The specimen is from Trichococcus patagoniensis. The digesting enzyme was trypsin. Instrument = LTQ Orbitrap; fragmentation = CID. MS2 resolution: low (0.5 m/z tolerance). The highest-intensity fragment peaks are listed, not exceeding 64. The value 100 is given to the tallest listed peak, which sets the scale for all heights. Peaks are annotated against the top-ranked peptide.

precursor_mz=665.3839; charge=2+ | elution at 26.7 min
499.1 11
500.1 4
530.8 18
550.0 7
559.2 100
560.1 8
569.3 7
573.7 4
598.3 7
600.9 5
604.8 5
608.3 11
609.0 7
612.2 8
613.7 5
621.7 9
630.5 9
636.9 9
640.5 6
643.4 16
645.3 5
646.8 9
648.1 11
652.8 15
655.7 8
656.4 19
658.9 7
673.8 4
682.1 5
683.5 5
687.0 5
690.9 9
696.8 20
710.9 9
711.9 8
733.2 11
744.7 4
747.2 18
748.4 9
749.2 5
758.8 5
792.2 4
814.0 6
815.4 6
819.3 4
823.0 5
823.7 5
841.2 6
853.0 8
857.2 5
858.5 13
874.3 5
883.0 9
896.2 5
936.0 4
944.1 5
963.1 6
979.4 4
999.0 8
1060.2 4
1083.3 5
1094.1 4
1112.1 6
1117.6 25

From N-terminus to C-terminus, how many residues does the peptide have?
Number of residues: 13.

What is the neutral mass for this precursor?
It is 1328.753 Da, since (m/z − 1.00728) × 2 gives that value.

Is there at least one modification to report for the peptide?
No, nothing to report.

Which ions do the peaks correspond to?
530.8 y10++, 559.2 y11++, 656.4 precursor-H2O++, 1117.6 y11

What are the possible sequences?
1. IVGPGNQYVALAK (prob. 95%)

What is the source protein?
Histidinol dehydrogenase (hisD, A0A2T5IDB5), residues 193 to 205.